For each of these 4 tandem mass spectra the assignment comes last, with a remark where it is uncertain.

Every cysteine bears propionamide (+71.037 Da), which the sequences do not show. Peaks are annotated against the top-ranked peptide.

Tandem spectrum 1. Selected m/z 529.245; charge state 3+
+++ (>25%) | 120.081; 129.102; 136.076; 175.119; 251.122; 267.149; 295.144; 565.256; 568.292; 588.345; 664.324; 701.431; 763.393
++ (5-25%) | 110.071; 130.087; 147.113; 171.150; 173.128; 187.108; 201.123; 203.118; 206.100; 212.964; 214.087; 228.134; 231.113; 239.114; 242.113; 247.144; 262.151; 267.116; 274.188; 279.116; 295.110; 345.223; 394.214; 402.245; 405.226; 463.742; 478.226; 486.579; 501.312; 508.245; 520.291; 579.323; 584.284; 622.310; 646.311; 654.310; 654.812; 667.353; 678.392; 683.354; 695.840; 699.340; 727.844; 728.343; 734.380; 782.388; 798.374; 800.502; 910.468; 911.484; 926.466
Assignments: y1 (175.119), y2 (274.188), y4 (584.284), y5 (683.354), y6 (798.374), y7(2+) (463.742), y10(2+) (654.310), y11(2+) (727.844), b2 (279.116), y4-64 (520.291), y6-64 (734.380), y10-64(2+) (622.310), y11-64(2+) (695.840), a2 (251.122), imm F (120.081), imm Y (136.076), y10(2+) iso1 (654.812), y11(2+) iso1 (728.343)
Rank 1: MFM[+15.9949]AYKDVYM[+15.9949]VR (70%) or M[+15.9949]FM[+15.9949]AYKDVYMVR (25%)
Too few site-determining ions to place the modification firmly.
Another precursor seems to contribute: FFVVSSESR, charge 2, m/z 529.27; its peaks: y2 (262.151), b2 (295.144), b3 (394.214), y4 (478.226), y5 (565.256), y6 (664.324), y7 (763.393), y8 (910.468)

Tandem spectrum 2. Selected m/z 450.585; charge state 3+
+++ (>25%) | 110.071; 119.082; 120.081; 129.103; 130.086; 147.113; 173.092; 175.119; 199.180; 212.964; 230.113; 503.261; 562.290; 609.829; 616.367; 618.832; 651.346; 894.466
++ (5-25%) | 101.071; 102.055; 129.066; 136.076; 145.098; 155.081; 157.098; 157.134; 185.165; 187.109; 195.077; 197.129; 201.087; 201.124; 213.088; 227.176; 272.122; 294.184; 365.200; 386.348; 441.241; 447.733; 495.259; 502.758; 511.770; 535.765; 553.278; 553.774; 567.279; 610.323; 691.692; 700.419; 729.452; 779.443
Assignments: y1 (147.113), y2 (294.184), y4 (495.259), y6 (651.346), y7 (779.443), y8 (894.466), y8(2+) (447.733), y9(2+) (511.770), y10(2+) (562.290), y11(2+) (618.832), b2 (227.176), y1-18 (129.103), y1-17 (130.086), y9-18(2+) (502.758), y9-17(2+) (503.261), y10-18(2+) (553.278), y10-17(2+) (553.774), y11-18(2+) (609.829), y11-17(2+) (610.323), a2 (199.180), int GV (157.098), int TQ (230.113), imm Q (101.071), imm F (120.081)
Rank 1: ILTQDKGVNSFK (99%)

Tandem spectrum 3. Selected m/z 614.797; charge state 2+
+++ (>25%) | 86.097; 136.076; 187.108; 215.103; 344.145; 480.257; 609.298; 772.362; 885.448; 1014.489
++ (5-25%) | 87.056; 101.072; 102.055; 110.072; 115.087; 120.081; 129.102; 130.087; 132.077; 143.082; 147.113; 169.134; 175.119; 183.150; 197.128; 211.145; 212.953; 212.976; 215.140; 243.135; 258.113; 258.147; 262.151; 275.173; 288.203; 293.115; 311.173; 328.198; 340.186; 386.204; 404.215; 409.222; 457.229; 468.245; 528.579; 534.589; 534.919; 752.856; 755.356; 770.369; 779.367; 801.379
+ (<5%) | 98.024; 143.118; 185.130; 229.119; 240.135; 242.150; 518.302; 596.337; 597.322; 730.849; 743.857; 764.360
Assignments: y1 (175.119), y2 (262.151), y3 (409.222), y4 (480.257), y5 (609.298), y6 (772.362), y7 (885.448), y8 (1014.489), b2 (215.103), b3 (344.145), b4 (457.229), a2 (187.108), int EL-28 (215.140), int VE (229.119), int EL (243.135), int YE (293.115), imm L/I (86.097), imm E (102.055), imm F (120.081), imm Y (136.076)
Rank 1: DVELYEAFSR (99%)

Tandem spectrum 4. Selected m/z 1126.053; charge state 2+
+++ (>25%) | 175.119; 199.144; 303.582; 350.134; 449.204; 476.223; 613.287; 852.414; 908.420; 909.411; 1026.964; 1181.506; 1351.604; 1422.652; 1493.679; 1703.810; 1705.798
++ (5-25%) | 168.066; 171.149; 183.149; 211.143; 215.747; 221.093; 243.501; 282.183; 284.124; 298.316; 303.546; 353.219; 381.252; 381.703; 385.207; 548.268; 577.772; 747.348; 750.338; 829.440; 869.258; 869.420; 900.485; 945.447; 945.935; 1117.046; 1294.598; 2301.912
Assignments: y1 (175.119), y3 (476.223), y4 (613.287), y5 (750.338), y7 (908.420), y10 (1181.506), y11 (1294.598), y12 (1351.604), y13 (1422.652), y14 (1493.679), y14(2+) (747.348), y16 (1703.810), y16(2+) (852.414), y18(2+) (945.447), y19(2+) (1026.964), b2 (199.144), b5 (548.268), b8 (829.440), b9 (900.485), a2 (171.149), prec-18(2+) (1117.046), int PI-28 (183.149), int PI (211.143), int YG (221.093), int PIA (282.183), int GEP (284.124), int YGE (350.134), int PIAA (353.219), int VYGE (449.204)
Rank 1: VVYGEPIAAGLGTDGTHHWDR (99%)

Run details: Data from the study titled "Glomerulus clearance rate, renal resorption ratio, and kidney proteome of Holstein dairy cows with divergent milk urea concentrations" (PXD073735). Sample: Bos taurus. Recorded for this sample: strain: German Holstein; material: kidney cortex and medulla; medium: total mixed ration, 15% crude protein. enzyme=trypsin. Data were collected on Q Exactive HF.